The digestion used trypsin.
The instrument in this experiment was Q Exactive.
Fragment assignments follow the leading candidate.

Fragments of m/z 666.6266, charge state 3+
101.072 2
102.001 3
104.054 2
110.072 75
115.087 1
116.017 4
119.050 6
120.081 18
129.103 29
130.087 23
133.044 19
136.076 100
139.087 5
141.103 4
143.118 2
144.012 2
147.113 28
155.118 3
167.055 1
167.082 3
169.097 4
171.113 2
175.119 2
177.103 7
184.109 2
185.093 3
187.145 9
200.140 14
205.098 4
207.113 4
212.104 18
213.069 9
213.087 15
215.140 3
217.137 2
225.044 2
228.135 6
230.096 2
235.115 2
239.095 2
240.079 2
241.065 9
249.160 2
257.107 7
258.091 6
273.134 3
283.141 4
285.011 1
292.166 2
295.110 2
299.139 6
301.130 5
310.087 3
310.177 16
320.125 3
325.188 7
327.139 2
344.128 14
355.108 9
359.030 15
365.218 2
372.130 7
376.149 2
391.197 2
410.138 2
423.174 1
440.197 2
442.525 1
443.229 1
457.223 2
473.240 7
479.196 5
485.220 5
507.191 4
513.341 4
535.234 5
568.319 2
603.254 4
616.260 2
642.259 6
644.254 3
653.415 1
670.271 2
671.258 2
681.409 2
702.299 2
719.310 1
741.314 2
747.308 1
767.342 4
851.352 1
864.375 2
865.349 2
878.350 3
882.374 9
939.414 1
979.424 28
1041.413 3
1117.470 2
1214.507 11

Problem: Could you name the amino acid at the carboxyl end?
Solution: K (lysine).

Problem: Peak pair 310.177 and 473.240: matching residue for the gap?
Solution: The match is tyrosine (Y): gap 163.063, residue mass 163.063.

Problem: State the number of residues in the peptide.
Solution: The peptide is 15 residues long.

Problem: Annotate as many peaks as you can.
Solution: 104.054 is immonium M, 110.072 is immonium H, 129.103 is y1-H2O, 130.087 is y1-NH3, 133.044 is a1, 136.076 is immonium Y, 147.113 is y1, 184.109 is internal-PN-CO, 185.093 is internal-PD-CO, 200.140 is internal-NI-CO, 212.104 is internal-PN, 213.087 is internal-PD, 228.135 is internal-NI, 230.096 is a2, 240.079 is b2-H2O, 258.091 is b2, 273.134 is internal-YH-CO, 292.166 is y2-H2O, 295.110 is internal-MY, 301.130 is internal-YH, 310.177 is y2, 325.188 is internal-PNI, 344.128 is internal-PDM, 355.108 is b3-NH3, 372.130 is b3, 391.197 is internal-NIY, 410.138 is internal-DMY, 457.223 is a4, 473.240 is y3, 485.220 is b4, 507.191 is internal-PDMY, 535.234 is internal-YAYH, 616.260 is b10^2+, 702.299 is b6-NH3, 719.310 is b6, 767.342 is y5, 864.375 is b7-H2O, 865.349 is b7-NH3, 882.374 is b7, 979.424 is y7, 1214.507 is b10-NH3

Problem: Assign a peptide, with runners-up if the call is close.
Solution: C(+57.02)PNIYAYHPDMYYYK (very strong)

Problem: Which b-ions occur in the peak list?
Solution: b2, b3, b4, b6, b7 and b10.

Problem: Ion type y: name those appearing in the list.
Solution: y1, y2, y3, y5 and y7.

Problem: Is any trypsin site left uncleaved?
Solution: None were missed.

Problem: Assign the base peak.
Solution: m/z 136.076, ion immonium Y, the immonium ion of tyrosine.